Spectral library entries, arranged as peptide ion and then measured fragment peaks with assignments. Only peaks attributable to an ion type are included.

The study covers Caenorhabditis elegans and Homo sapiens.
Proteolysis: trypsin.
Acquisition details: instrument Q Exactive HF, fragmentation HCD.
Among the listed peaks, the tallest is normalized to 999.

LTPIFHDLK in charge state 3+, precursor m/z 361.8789
84.08 265 imm. K-NH3
86.10 999 imm. L/I
88.04 46 imm. D
110.07 141 imm. H
120.08 387 imm. F
129.10 288 y1-H2O
130.09 197 y1-NH3
147.11 333 y1
183.15 420 PI-CO internal
187.14 416 a2
197.13 46 b2-H2O
211.14 98 PI internal
215.14 137 b2
253.09 167 HD internal
260.20 204 y2
285.13 107 FH internal
375.22 82 y3
400.16 224 FHD internal
512.28 70 y4
610.30 67 PIFHD internal
659.35 180 y5
772.44 85 y6
How sure: 0.99

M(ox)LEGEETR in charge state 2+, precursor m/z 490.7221
74.06 447 imm. T
84.05 99 imm. E-H2O
86.10 512 imm. L/I
102.06 233 imm. E
158.09 114 y1-NH3
175.12 325 y1
197.13 206 b2-CH4SO
233.13 999 a2
261.13 249 b2
276.17 463 y2
390.17 91 b3
405.21 151 y3
458.72 175 precursor-CH4SO^2
591.28 656 y5
702.30 182 y6-H2O
720.32 686 y6
833.40 126 y7
How sure: 0.99